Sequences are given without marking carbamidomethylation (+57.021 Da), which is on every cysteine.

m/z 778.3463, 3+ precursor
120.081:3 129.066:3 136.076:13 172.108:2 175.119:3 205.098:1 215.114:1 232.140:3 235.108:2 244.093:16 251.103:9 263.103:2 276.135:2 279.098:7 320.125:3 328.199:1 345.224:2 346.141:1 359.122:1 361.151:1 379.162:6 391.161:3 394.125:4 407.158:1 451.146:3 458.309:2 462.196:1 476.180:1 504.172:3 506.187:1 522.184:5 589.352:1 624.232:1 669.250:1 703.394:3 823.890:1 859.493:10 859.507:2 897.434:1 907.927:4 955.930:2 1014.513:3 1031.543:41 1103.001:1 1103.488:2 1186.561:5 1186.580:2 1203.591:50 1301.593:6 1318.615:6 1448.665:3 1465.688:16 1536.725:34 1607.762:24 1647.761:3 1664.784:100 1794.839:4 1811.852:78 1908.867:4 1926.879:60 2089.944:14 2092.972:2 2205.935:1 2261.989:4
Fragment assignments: [(175.119, "y(1)"), (232.140, "y(2)"), (345.224, "y(3)"), (458.309, "y(4)"), (589.352, "y(5)"), (703.394, "y(6)"), (859.493, "y(7)"), (1031.543, "y(9)"), (1203.591, "y(11)"), (1318.615, "y(12)"), (1465.688, "y(13)"), (1536.725, "y(14)"), (1607.762, "y(15)"), (1664.784, "y(16)"), (1811.852, "y(17)"), (1926.879, "y(18)"), (2089.944, "y(19)"), (2261.989, "y(21)"), (129.066, "b(2)"), (244.093, "b(3)"), (407.158, "b(4)"), (522.184, "b(5)"), (669.250, "b(6)"), (215.114, "y(2)-NH3"), (328.199, "y(3)-NH3"), (1014.513, "y(9)-NH3"), (1186.561, "y(11)-NH3"), (1301.593, "y(12)-NH3"), (1448.665, "y(13)-NH3"), (1647.761, "y(16)-NH3"), (823.890, "y(16)-H2O^2+"), (1794.839, "y(17)-NH3"), (1908.867, "y(18)-H2O"), (504.172, "b(5)-H2O"), (379.162, "a(4)"), (205.098, "FG internal"), (235.108, "DF-CO internal"), (251.103, "DY-CO internal"), (263.103, "DF internal"), (276.135, "FGA internal"), (279.098, "DY internal"), (320.125, "DFG internal"), (391.161, "DFGA internal"), (394.125, "DYD internal"), (451.146, "GDYD internal"), (120.081, "imm F"), (136.076, "imm Y")]
Shortlist:
- AGDYDFGAAFDGDGDRNMIIGR (very high, 99%)
Modified residues: none
Elemental formula: C99H145N29O35S
Calculated mass: 2332.0179 Da
Mass error: -0.3 ppm
Taxon: Trichoplusia ni
Residues the ladder does not order: G12-D13, G14-D15

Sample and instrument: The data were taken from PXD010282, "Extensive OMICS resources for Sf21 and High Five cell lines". The study's record names Spodoptera frugiperda and Trichoplusia ni. Sample details: strain: High Five; material: cells; extract: tryptic peptides, high pH reversed-phase prefractionated; method: MaxQuant Andromeda peak list, HCD FTMS. Proteins were subjected to digestion with trypsin. Fragments with a clear isotope pattern were recalculated as singly charged ions.